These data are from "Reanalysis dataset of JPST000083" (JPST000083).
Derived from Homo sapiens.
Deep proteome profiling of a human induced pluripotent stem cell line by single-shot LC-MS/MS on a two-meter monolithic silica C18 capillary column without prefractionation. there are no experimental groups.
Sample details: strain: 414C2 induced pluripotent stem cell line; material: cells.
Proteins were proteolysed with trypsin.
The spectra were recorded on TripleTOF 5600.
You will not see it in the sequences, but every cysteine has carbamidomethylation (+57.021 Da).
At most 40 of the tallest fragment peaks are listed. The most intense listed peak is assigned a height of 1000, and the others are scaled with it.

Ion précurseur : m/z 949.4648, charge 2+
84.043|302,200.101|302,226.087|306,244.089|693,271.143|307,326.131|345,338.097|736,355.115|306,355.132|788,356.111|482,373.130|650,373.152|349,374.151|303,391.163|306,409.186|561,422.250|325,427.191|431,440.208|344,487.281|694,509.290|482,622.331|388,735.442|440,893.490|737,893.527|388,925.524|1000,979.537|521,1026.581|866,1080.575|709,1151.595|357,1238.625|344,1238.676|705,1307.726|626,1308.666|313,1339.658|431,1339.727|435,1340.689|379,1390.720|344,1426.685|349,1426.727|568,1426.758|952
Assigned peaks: {"b2": 244.089, "b3-H2O": 355.132, "b3-NH3": 356.111, "b3": 373.130, "y6": 735.442, "y9": 1080.575, "y10": 1151.595, "y11": 1238.625, "y12": 1339.658, "y13": 1426.727}
Assignment: ENEVSTSATDELLSQFK - very strong
PTMs: none
Elemental formula: C80H128N20O33
Monoisotopic mass: 1896.8953 Da
Share of listed intensity explained: 28%
Bonds covered: 8 of 16
Source protein: Chromodomain-helicase-DNA-binding protein 2 (CHD2, O14647)
Location: 1006-1022
Organism: Homo sapiens
Measured neutral mass: 1896.915 Da
Residues whose order the peaks leave open: E1-N2, T9-E11, L12-K17